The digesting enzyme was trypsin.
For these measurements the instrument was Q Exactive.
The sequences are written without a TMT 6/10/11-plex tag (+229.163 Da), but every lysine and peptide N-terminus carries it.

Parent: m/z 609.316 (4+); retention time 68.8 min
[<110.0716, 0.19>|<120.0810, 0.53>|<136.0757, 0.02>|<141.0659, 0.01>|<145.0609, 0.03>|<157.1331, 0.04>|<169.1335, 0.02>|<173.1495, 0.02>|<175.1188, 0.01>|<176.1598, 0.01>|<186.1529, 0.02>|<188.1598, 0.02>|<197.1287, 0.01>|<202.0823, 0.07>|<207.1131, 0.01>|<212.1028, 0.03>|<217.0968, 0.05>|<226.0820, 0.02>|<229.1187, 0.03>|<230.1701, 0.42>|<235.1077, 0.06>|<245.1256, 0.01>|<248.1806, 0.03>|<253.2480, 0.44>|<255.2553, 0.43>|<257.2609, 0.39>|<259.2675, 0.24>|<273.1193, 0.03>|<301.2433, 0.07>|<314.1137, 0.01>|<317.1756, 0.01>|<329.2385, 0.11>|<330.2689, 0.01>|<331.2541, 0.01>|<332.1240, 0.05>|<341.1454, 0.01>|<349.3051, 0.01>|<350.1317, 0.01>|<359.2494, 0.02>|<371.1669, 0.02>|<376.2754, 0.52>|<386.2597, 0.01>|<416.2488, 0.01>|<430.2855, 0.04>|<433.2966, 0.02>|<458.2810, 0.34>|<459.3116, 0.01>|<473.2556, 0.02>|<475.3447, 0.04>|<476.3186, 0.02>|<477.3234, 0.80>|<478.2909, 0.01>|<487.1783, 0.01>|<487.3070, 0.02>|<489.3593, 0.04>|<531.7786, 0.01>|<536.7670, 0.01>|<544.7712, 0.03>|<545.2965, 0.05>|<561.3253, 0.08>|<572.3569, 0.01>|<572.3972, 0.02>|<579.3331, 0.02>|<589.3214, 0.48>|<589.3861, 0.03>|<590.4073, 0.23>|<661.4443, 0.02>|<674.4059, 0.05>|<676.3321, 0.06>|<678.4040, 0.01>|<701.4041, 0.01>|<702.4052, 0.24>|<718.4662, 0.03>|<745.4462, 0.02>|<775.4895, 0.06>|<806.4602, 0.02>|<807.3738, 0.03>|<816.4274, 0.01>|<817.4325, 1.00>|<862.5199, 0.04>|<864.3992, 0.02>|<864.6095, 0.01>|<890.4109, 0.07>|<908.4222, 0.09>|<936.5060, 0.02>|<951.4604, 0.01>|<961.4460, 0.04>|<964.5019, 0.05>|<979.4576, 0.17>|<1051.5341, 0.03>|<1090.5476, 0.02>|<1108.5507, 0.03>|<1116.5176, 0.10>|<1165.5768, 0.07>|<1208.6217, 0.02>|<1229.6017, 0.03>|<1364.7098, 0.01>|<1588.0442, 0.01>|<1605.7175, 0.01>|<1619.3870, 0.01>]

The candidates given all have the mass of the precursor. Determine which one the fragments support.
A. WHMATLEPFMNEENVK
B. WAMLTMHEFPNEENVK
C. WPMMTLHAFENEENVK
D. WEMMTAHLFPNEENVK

Option D, WEMMTAHLFPNEENVK.

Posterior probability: 99%
Annotation: 376.2754 = y1, 475.3447 = y2, 589.3861 = y3, 416.2488 = b1, 545.2965 = b2, 676.3321 = b3, 807.3738 = b4, 908.4222 = b5, 979.4576 = b6, 1116.5176 = b7, 1229.6017 = b8, 359.2494 = y1-17, 572.3569 = y3-17, 701.4041 = y4-17, 890.4109 = b5-18, 961.4460 = b6-18, 951.4604 = a6, 341.1454 = PNE internal, 487.1783 = NEEN internal, 110.0716 = imm(H), 120.0810 = imm(F), 230.1701 = tag ion
Likely also present: VEMIDFSGGAITK (3+, m/z 609.34): 458.2810 = b2, 477.3234 = y2, 589.3214 = b3, 590.4073 = y3, 661.4443 = y4, 702.4052 = b4, 718.4662 = y5, 775.4895 = y6, 817.4325 = b5, 862.5199 = y7, 964.5019 = b6, 1051.5341 = b7, 1108.5507 = b8, 1165.5768 = b9